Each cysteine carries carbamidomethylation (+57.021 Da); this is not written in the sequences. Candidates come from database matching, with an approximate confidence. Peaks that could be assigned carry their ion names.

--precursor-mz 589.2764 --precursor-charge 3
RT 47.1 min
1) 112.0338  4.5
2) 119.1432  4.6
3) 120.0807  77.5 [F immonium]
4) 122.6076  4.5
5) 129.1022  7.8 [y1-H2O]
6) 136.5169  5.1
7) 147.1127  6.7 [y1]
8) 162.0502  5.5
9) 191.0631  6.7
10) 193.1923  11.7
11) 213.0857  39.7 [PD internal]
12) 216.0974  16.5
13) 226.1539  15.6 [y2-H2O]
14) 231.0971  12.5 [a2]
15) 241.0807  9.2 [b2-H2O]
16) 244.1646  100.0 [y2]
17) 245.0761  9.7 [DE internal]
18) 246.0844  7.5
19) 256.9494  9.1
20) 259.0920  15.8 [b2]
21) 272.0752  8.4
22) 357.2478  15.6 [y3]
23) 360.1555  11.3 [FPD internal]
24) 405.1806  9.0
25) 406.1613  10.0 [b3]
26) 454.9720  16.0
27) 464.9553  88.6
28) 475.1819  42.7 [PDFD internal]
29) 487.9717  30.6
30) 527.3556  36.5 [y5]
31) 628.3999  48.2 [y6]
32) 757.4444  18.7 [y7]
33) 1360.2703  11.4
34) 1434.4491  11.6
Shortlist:
* EEFPDFDEETGILPK: 0.99
Modifications: none | Formula: C80H116N16O29 | Mass error: -1.2 ppm | Bonds covered: 8 of 14 | Protein match: ATP-dependent RNA helicase DHX8 (DHX8, Q14562) | Position in protein: 414-428 | Measured neutral mass: 1764.807 Da

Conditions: Taxonomy: Homo sapiens. The proteins had been digested by trypsin. Fragmentation: HCD.